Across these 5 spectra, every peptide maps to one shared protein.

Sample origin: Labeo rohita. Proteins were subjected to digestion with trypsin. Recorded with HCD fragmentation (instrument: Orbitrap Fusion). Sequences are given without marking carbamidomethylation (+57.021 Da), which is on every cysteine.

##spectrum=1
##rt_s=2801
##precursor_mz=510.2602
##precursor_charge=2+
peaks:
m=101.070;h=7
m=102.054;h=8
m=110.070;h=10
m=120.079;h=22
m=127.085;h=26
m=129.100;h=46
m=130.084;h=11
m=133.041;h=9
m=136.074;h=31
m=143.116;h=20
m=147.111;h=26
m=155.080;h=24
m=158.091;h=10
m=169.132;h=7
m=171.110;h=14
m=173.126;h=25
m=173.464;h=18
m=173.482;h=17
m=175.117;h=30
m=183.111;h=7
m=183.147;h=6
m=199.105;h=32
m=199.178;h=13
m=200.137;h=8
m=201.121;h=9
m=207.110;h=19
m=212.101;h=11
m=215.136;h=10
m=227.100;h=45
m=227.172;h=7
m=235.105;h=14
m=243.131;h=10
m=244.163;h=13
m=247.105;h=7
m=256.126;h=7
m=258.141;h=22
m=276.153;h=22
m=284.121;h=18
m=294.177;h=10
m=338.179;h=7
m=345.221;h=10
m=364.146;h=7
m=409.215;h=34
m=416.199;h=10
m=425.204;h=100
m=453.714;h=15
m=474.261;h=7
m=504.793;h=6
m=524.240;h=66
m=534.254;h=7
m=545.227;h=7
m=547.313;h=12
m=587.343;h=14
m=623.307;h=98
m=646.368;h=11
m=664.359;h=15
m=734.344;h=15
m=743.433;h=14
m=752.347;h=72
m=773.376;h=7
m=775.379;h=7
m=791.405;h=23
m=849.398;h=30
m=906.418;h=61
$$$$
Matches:
1. LGPEVDAYR, probability 99%
Labelled peaks: 102.054 (immonium E), 127.085 (internal GP-CO), 136.074 (immonium Y), 143.116 (a_2), 155.080 (internal GP), 158.091 (y_1-NH3), 171.110 (b_2), 175.117 (y_1), 199.105 (internal PE-CO), 207.110 (internal AY-CO), 227.100 (internal PE), 235.105 (internal AY), 284.121 (internal GPE), 338.179 (y_2), 409.215 (y_3), 416.199 (y_7-H2O^2), 425.204 (y_7^2), 453.714 (y_8^2), 524.240 (y_4), 623.307 (y_5), 734.344 (y_6-H2O), 752.347 (y_6), 849.398 (y_7), 906.418 (y_8)
Probably co-isolated: CNGVLEGIR, charge 2, m/z 509.26; its peaks: 345.221 (y_3), 474.261 (y_4), 587.343 (y_5), 743.433 (y_7)

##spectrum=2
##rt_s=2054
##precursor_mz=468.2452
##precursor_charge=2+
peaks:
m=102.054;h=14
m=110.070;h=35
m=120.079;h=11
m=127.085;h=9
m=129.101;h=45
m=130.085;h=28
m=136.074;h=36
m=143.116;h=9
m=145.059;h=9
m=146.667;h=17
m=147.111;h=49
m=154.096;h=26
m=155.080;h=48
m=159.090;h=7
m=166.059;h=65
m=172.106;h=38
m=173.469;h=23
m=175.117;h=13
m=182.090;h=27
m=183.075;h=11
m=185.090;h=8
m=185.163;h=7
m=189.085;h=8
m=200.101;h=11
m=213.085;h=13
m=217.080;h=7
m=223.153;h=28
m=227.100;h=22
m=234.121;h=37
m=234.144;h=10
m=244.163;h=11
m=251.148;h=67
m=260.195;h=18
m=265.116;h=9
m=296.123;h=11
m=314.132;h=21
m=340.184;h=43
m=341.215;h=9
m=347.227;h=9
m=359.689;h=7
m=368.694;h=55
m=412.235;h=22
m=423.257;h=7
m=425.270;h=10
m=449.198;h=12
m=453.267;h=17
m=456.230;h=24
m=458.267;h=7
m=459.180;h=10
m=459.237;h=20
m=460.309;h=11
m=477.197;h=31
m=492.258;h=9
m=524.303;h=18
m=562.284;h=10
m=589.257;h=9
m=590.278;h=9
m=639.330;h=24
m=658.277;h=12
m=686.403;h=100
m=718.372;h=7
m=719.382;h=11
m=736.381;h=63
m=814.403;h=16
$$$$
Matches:
1. QAPDTYIK, probability 99%
Labelled peaks: 129.101 (y_1-H2O), 130.085 (y_1-NH3), 136.074 (immonium Y), 147.111 (y_1), 172.106 (a_2), 182.090 (b_2-H2O), 183.075 (b_2-NH3), 200.101 (b_2), 260.195 (y_2), 296.123 (internal PDT-H2O), 314.132 (internal PDT), 359.689 (y_6-H2O^2), 368.694 (y_6^2), 423.257 (y_3), 459.237 (precursor-H2O^2), 477.197 (internal PDTY), 524.303 (y_4), 590.278 (internal PDTYI), 639.330 (y_5), 658.277 (b_6-H2O), 718.372 (y_6-H2O), 736.381 (y_6)

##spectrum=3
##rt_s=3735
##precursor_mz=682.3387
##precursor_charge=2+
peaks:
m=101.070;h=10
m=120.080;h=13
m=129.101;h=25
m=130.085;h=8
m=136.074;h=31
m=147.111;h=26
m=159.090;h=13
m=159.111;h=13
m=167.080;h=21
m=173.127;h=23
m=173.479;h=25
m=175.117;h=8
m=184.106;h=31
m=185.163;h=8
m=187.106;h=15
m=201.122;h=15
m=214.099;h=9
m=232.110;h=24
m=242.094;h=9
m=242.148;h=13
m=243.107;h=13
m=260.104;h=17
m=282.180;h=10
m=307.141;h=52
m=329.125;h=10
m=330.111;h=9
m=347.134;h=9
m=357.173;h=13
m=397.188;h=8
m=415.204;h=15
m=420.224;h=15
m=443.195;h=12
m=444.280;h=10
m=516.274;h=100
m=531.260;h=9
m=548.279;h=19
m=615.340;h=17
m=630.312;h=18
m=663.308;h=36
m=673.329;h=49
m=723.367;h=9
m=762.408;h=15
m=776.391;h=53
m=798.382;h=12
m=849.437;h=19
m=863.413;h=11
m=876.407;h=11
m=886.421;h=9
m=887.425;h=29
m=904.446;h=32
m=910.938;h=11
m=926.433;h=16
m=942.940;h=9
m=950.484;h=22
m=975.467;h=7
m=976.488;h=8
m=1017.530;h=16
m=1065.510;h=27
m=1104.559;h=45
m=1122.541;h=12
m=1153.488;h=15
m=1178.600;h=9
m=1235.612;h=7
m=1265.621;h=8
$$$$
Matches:
1. QMSLQLDQICK, probability 99%
Labelled peaks: 101.070 (a_1), 129.101 (y_1-H2O), 130.085 (y_1-NH3), 147.111 (y_1), 173.127 (internal SL-CO), 201.122 (internal SL), 232.110 (a_2), 242.094 (b_2-H2O), 242.148 (internal LQ), 260.104 (b_2), 307.141 (y_2), 329.125 (b_3-H2O), 330.111 (b_3-NH3), 347.134 (b_3), 357.173 (internal QLD), 420.224 (y_3), 443.195 (b_4-NH3), 531.260 (y_4-NH3), 548.279 (y_4), 663.308 (y_5), 673.329 (precursor-H2O^2), 776.391 (y_6), 798.382 (b_7-H2O), 887.425 (y_7-NH3), 904.446 (y_7), 926.433 (b_8-H2O), 1017.530 (y_8), 1104.559 (y_9), 1235.612 (y_10)

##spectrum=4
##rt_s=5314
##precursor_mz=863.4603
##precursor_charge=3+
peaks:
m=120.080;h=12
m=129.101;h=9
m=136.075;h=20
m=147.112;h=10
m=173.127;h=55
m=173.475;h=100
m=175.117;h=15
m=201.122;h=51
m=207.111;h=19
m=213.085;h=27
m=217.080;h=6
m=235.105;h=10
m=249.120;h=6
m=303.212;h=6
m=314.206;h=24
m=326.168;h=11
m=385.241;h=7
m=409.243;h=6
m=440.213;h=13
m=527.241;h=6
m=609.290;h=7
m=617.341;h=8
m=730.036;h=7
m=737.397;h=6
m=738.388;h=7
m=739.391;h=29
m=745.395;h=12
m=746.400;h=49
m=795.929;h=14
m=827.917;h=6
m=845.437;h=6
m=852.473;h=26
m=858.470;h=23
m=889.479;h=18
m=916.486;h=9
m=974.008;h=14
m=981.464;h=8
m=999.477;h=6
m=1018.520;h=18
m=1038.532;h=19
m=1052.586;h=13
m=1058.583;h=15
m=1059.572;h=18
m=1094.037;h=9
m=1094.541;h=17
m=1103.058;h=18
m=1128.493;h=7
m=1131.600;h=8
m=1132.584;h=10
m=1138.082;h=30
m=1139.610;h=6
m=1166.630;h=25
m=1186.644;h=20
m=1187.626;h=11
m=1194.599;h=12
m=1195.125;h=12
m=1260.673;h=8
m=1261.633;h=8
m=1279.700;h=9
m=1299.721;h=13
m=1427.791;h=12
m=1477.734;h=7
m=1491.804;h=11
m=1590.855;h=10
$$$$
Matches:
1. SILAQEDQLYQLQSILQANEKR, probability 99%
Labelled peaks: 136.075 (immonium Y), 173.127 (a_2), 175.117 (y_1), 201.122 (b_2), 303.212 (y_2), 314.206 (b_3), 385.241 (b_4), 617.341 (y_5), 745.395 (y_6), 795.929 (y_13^2), 852.473 (y_14^2), 858.470 (y_7), 916.486 (y_15^2), 974.008 (y_16^2), 981.464 (b_9-NH3), 1038.532 (y_17^2), 1058.583 (y_9), 1094.037 (y_18-NH3^2), 1094.541 (y_18-NH3^2 iso1), 1138.082 (y_19^2), 1186.644 (y_10), 1194.599 (y_20^2), 1299.721 (y_11), 1427.791 (y_12), 1590.855 (y_13)

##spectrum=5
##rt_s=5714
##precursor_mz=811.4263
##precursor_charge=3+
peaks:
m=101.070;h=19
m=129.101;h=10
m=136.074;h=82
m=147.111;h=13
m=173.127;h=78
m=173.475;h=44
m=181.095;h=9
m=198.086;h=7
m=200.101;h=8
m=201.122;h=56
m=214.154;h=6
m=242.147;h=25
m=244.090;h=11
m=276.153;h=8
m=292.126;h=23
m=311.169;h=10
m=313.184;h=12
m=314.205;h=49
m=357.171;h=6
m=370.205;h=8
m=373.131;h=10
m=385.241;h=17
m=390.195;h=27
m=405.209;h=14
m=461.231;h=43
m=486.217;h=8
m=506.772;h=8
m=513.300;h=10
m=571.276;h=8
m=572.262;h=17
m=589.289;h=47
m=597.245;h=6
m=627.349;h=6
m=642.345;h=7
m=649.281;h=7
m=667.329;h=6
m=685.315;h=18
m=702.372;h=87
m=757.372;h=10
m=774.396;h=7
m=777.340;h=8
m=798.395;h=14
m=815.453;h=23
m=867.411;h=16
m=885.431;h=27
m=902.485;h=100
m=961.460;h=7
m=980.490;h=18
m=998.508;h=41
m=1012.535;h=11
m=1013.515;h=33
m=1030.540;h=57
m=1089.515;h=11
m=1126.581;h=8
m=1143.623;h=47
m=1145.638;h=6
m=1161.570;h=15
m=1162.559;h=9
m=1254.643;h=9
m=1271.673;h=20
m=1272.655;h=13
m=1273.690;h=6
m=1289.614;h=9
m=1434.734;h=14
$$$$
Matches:
1. SILAQEDQLYQLQSILQANEK, probability 99%
Labelled peaks: 101.070 (immonium Q), 129.101 (y_1-H2O), 136.074 (immonium Y), 147.111 (y_1), 173.127 (a_2), 200.101 (internal AQ), 201.122 (b_2), 214.154 (internal QL-CO), 242.147 (internal QL), 244.090 (internal DQ), 276.153 (y_2), 292.126 (internal YQ), 313.184 (internal LAQ), 314.205 (b_3), 357.171 (internal DQL), 370.205 (internal QLQ), 373.131 (internal QED), 385.241 (b_4), 390.195 (y_3), 405.209 (internal QLY), 461.231 (y_4), 486.217 (internal EDQL), 506.772 (y_9-H2O^2), 513.300 (b_5), 571.276 (y_5-H2O), 572.262 (y_5-NH3), 589.289 (y_5), 627.349 (y_11-H2O^2), 642.345 (b_6), 702.372 (y_6), 757.372 (b_7), 815.453 (y_7), 867.411 (b_8-H2O), 885.431 (b_8), 902.485 (y_8), 980.490 (b_9-H2O), 998.508 (b_9), 1012.535 (y_9-H2O), 1013.515 (y_9-NH3), 1030.540 (y_9), 1143.623 (y_10), 1161.570 (b_10), 1254.643 (y_11-NH3), 1271.673 (y_11), 1289.614 (b_11), 1434.734 (y_12)

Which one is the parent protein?
Fibrinogen gamma chain-like protein (ROHU_029658, A0A498LEH5).

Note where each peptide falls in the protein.
QAPDTYIK (88-95), SILAQEDQLYQLQSILQANEK (110-130), SILAQEDQLYQLQSILQANEKR (110-131), QMSLQLDQICK (137-147), LGPEVDAYR (278-286).

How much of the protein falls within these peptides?
They cover 12% of the protein, 50 of its 421 residues.